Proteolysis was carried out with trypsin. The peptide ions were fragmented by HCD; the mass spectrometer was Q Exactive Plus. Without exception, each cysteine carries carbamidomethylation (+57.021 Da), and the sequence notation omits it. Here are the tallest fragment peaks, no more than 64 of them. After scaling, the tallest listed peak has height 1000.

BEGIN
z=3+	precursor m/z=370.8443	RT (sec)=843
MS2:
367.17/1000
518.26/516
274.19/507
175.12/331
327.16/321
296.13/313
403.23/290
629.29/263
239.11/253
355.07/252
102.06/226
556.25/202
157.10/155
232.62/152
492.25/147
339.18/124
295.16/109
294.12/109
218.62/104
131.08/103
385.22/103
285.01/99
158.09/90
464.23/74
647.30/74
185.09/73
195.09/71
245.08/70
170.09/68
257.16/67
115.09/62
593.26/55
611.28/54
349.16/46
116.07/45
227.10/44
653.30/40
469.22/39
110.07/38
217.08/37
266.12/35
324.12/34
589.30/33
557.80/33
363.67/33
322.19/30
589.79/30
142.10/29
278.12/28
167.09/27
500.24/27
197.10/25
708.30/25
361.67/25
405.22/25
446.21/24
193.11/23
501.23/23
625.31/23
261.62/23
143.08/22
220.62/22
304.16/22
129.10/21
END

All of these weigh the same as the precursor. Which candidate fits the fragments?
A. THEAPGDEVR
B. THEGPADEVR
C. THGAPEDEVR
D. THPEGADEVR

Choice C (THGAPEDEVR).

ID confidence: confident, 99%
Matched peaks: b4 = 367.17, y4 = 518.26, y2 = 274.19, y1 = 175.12, b3 = 296.13, y3 = 403.23, y5-H2O = 629.29, b2 = 239.11, immonium E = 102.06, b5²⁺ = 232.62, a4 = 339.18, y3-H2O = 385.22, y1-NH3 = 158.09, b5 = 464.23, y5 = 647.30, int HG = 195.09, int ED = 245.08, y2-NH3 = 257.16, b6 = 593.26, b4-H2O = 349.16, int PE = 227.10, immonium H = 110.07, int ED-CO = 217.08, int HGA = 266.12, y6-H2O²⁺ = 363.67, b3-H2O = 278.12, int HG-CO = 167.09, y4-H2O = 500.24, b7 = 708.30, b5-H2O = 446.21, y3-H2O²⁺ = 193.11, y4-NH3 = 501.23